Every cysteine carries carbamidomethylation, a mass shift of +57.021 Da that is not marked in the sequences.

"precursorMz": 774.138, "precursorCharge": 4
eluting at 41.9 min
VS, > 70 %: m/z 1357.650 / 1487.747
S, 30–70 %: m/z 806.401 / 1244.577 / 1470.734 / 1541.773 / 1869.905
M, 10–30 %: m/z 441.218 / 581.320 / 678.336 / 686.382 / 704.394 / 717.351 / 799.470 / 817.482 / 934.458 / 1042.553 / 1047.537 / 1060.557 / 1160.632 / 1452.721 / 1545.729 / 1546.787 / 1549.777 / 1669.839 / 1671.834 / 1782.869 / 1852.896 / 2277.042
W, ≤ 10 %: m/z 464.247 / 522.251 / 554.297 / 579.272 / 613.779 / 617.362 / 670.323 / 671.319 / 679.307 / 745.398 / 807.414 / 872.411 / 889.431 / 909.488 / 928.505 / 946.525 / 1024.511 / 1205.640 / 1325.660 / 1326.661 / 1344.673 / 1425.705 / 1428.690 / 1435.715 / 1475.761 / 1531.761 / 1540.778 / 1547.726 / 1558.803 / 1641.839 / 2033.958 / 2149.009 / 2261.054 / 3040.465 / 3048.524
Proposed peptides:
* HTHKVDGNPEEILAQNSYNELSQLQTK, 0.90
Formula: C132H209N39O47
Monoisotopic mass: 3092.5163 Da
Backbone bonds with an ion: 11 of 26
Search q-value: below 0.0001
Source protein: RHS repeat-associated core domain-containing protein (D1632_15395, A0A3M7L9P9)
Neutral mass: 3092.523 Da
Order taken from the database: H1-N8, P9-E11, N16-Y18, Q23-K27
Assigned peaks:
ion	m/z
b11-H2O++	613.779
y5	617.362
b12-H2O++	670.323
y6-H2O	686.382
y6	704.394
y7-H2O	799.470
y7	817.482
b8-NH3	872.411
b8	889.431
y8-H2O	928.505
y8	946.525
y9-H2O	1042.553
y9	1060.557
y10-H2O	1205.640
b11	1244.577
b12	1357.650
b13-H2O	1452.721
b13	1470.734
b14	1541.773
a15	1641.839
b15	1669.839
b17-H2O	1852.896
b18	2033.958
b20	2277.042

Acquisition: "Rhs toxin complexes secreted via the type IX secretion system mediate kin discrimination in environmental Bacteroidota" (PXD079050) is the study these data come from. Sample from Chryseobacterium nematophagum. Digestion of the proteins employed trypsin. Instrument for these spectra: timsTOF HT.